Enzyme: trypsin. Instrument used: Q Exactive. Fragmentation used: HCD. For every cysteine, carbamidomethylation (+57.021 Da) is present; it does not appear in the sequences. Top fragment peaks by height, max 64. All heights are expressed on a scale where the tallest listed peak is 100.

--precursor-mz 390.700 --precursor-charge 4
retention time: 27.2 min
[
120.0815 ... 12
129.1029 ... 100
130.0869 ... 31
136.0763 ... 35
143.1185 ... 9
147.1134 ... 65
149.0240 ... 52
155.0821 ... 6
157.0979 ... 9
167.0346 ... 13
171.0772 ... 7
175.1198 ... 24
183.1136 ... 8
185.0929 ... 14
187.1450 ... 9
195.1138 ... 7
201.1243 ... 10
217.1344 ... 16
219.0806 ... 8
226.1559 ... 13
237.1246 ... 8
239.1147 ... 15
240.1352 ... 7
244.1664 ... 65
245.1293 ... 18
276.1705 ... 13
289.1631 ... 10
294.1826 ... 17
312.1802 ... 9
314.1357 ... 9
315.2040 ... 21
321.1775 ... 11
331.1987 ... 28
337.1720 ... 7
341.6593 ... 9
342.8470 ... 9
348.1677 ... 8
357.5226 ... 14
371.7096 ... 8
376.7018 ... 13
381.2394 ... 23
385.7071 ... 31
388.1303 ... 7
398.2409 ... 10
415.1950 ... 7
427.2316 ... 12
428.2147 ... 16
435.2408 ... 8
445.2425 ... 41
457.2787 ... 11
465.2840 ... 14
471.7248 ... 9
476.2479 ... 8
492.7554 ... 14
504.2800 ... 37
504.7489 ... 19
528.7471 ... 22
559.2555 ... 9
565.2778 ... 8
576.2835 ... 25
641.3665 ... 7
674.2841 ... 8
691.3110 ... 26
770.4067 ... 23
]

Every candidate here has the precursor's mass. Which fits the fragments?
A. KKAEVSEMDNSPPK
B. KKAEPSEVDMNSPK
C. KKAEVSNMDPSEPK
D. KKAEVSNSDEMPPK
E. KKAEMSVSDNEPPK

The peptide is KKAEPSEVDMNSPK (B). b and y ions matched in the spectrum: 4 for A, 13 for B, 4 for C, 4 for D and 4 for E.

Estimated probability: 99%
Peak labels:
129.1029: b2++
130.0869: y1-NH3
147.1134: y1
157.0979: y3-H2O++
185.0929: internal-PS
226.1559: y2-H2O
244.1664: y2
312.1802: b6-H2O++
314.1357: internal-EPS
331.1987: y3
376.7018: b7-H2O++
385.7071: b7++
427.2316: y4-H2O
428.2147: y4-NH3
435.2408: b8++
445.2425: y4
457.2787: b4
492.7554: b9++
559.2555: y5-NH3
576.2835: y5
641.3665: b6
674.2841: y6-NH3
691.3110: y6
770.4067: b7